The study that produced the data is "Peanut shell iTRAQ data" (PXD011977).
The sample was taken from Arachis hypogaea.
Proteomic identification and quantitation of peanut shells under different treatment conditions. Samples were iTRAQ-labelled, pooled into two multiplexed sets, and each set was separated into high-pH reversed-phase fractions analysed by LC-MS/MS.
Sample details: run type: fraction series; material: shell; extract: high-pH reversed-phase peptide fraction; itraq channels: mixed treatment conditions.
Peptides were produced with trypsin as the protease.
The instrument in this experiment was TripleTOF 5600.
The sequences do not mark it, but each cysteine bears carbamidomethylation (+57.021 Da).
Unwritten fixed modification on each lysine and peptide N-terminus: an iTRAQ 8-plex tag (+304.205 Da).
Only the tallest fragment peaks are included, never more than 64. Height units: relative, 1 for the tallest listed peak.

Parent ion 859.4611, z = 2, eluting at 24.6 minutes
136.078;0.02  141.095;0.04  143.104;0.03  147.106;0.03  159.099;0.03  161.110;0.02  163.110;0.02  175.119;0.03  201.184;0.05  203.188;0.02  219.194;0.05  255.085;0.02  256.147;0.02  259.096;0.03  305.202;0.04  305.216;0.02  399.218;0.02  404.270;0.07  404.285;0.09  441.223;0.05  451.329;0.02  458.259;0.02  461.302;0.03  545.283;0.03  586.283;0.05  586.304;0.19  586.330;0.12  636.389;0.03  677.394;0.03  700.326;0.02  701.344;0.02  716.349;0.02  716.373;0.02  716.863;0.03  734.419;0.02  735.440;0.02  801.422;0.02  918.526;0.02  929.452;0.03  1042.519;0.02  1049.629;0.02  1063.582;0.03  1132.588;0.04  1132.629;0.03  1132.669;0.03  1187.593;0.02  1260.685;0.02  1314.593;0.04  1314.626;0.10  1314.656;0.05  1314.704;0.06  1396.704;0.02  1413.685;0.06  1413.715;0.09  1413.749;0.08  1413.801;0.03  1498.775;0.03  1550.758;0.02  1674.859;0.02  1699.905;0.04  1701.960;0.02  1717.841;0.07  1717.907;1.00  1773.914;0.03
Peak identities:
586.304 y5
404.285 b1
441.223 y3-NH3
1314.656 y12
1132.629 b8
175.119 y1
929.452 y8
461.302 b2
458.259 y3
918.526 b6
305.216 whole tag
701.344 y6
1042.519 y9
1260.685 b10
Likeliest peptide: VGTNLEVDGAPWR, very high
PTMs: only the fixed ones | Calculated mass: 1716.9102 Da | Mass error: -1.5 ppm | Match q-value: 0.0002 | Neutral mass: 1716.908 Da | Stretches of unproven order: T3-N4, G9-A10, P11-W12